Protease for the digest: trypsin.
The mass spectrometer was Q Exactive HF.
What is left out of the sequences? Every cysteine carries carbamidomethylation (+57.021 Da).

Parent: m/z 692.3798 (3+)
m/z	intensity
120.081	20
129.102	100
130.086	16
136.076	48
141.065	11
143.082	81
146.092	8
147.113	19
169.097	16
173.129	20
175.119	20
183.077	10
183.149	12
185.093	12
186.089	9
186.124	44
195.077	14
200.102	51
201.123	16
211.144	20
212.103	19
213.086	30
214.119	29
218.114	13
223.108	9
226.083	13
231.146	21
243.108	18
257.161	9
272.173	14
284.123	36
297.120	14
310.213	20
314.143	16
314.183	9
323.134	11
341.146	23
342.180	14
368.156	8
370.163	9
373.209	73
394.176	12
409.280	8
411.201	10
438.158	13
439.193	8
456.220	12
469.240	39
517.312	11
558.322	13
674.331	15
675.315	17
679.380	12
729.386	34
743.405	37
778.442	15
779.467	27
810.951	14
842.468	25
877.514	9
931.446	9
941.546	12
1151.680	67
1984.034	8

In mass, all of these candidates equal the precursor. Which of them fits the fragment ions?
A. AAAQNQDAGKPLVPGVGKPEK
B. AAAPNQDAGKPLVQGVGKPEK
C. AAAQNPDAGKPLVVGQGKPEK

Candidate C, AAAQNPDAGKPLVVGQGKPEK. In terms of matched b and y ions, the counts are 7 for A, 8 for B and 11 for C.

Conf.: very high, 99%
Peak labels: y1-18 at 129.102, y1-17 at 130.086, b2 at 143.082, y1 at 147.113, a3 at 186.124, b3 at 214.119, internal GQG at 243.108, internal AGK at 257.161, internal PDA at 284.123, internal PLV at 310.213, a4 at 314.183, internal PDAG at 341.146, b4 at 342.180, y3 at 373.209, internal PLVV at 409.280, internal AQNP at 411.201, b5-17 at 439.193, b5 at 456.220, internal PDAGK at 469.240, y5 at 558.322, y7 at 743.405, y8 at 842.468, y9 at 941.546, y11 at 1151.680